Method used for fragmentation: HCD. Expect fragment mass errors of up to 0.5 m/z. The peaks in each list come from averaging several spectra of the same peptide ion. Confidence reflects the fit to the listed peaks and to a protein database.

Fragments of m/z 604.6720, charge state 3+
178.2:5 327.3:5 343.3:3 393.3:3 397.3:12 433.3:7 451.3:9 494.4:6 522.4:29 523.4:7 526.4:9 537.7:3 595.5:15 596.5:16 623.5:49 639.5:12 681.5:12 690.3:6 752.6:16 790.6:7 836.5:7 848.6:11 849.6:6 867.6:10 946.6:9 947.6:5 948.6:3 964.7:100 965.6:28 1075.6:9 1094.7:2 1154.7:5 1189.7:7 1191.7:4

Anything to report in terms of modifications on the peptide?
No, none.

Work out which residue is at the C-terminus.
Lysine (K).

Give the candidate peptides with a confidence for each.
HLSLATPQPDLLELHK
Match confidence: 99%

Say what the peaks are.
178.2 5 unknown
327.3 5 unknown
343.3 3 unknown
393.3 3 unknown
397.3 12 y3
433.3 7 b4-18
451.3 9 b4
494.4 6 a5
522.4 29 b5
523.4 7 b5 13C
526.4 9 y4
537.7 3 unknown
595.5 15 y10(2+) or a6
596.5 16 unknown
623.5 49 b6
639.5 12 y5
681.5 12 y12(2+)
690.3 6 unknown
752.6 16 y6
790.6 7 unknown
836.5 7 unknown
848.6 11 b8
849.6 6 unknown
867.6 10 y7
946.6 9 y8-18
947.6 5 unknown
948.6 3 unknown
964.7 100 y8
965.6 28 y8 13C
1075.6 9 y9-17
1094.7 2 unknown
1154.7 5 unknown
1189.7 7 y10
1191.7 4 unknown

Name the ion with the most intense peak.
At m/z 964.7 the ion is y8, which denotes the last 8 residues (PDLLELHK), charge 1+.